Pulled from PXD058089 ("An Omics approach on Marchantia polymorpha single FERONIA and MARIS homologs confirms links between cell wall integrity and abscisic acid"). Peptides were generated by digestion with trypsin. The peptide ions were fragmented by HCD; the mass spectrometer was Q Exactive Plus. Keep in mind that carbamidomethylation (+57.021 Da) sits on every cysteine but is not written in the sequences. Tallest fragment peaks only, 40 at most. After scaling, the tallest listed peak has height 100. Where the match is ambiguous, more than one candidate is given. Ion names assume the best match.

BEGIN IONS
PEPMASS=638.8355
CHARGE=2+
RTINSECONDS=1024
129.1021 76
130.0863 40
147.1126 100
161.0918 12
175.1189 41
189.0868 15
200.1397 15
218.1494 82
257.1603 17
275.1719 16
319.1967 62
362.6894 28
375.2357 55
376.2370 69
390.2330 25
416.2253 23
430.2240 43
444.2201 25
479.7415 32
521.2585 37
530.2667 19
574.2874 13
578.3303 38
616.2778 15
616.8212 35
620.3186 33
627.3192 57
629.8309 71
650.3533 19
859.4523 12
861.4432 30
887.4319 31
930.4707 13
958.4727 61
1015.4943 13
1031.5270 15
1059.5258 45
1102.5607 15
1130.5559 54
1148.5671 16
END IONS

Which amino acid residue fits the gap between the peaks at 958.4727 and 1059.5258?
Between the peaks lies a gap of 101.0531, matching threonine (T), for which the residue mass is 101.0477.

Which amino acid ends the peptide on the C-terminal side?
Lysine, written K.

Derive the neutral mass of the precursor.
The expression (m/z − 1.00728) × 2 evaluates to 1275.656 Da.

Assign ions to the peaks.
* 147.1126 = y1 +K
* 218.1494 = y2 +A
* 319.1967 = y3 +T
* 390.2330 = y4 +A
* 650.3533 = y6 +PY
* 861.4432 = y8 +PN
* 189.0868 = b2 +TS
* 416.2253 = b4 +AR
* 627.3192 = b6 +PN
* 362.6894 = b7++ +P
* 887.4319 = b8 +Y
* 444.2201 = b8++
* 958.4727 = b9 +A
* 479.7415 = b9++
* 1059.5258 = b10 +T
* 530.2667 = b10++
* 1130.5559 = b11 +A
* 129.1021 = y1-H2O
* 130.0863 = y1-NH3
* 200.1397 = y2-H2O
* 521.2585 = b10-H2O++
* 161.0918 = a2
* 930.4707 = a9
* 1031.5270 = a10
* 1102.5607 = a11
* 629.8309 = precursor-H2O++

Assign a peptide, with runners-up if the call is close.
TSARPNPYATAK - near certain, 99%

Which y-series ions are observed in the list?
y1, y2, y3, y4, y6 and y8.

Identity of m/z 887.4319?
m/z 887.4319 is labelled b8, which refers to the first 8 residues (TSARPNPY), charge 1+.

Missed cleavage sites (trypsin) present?
No, none.